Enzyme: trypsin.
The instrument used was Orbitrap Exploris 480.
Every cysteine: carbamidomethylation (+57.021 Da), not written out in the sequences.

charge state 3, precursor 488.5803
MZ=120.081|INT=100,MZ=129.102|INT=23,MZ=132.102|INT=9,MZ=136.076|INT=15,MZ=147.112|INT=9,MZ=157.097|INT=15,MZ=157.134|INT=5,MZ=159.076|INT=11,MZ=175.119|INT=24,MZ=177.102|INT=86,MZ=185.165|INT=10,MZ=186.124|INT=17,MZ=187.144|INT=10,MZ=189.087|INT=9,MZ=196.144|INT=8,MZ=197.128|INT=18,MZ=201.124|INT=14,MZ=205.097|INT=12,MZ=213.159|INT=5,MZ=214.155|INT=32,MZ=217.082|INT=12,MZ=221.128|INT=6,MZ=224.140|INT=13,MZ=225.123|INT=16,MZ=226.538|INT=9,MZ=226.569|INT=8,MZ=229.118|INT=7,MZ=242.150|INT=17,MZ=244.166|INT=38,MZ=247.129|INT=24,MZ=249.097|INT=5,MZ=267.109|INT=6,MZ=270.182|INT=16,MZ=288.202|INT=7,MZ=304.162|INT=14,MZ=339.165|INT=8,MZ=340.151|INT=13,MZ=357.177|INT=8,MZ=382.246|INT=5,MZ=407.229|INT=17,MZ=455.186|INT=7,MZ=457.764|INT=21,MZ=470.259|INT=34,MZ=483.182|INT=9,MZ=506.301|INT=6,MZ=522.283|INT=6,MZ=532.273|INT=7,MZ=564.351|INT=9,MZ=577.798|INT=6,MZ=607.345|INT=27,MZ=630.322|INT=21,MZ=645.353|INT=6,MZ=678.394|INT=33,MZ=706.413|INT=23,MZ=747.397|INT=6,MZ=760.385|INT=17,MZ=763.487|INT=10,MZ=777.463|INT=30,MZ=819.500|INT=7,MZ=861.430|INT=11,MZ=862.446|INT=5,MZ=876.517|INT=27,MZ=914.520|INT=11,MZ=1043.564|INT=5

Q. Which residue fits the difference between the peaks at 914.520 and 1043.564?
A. The distance between the peaks is 129.044, which fits the residue mass of glutamate (E), 129.043.

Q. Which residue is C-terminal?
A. Residue: arginine (R).

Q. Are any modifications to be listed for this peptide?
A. No modification to report.

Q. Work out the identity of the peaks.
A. immonium F (120.081), immonium Y (136.076), y1 (175.119), a2 (177.102), b2 (205.097), y2 (288.202), y7^2 (457.764), SEEH internal (483.182), y8^2 (522.283), y4 (564.351), y9-H2O^2 (577.798), y10^2 (630.322), y5 (678.394), y6 (777.463), y7 (914.520), y8 (1043.564)

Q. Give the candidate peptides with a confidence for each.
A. GFSEEHVNYLIR
Probability correct: 99%
Other contenders: none
Probable second peptide in the scan: VGLVTVYPK (2+), giving y1 (147.112), b2 (157.097), y2 (244.166), b3 (270.182), y3 (407.229), y4 (506.301), y5 (607.345), y6 (706.413), y7 (819.500), y8 (876.517)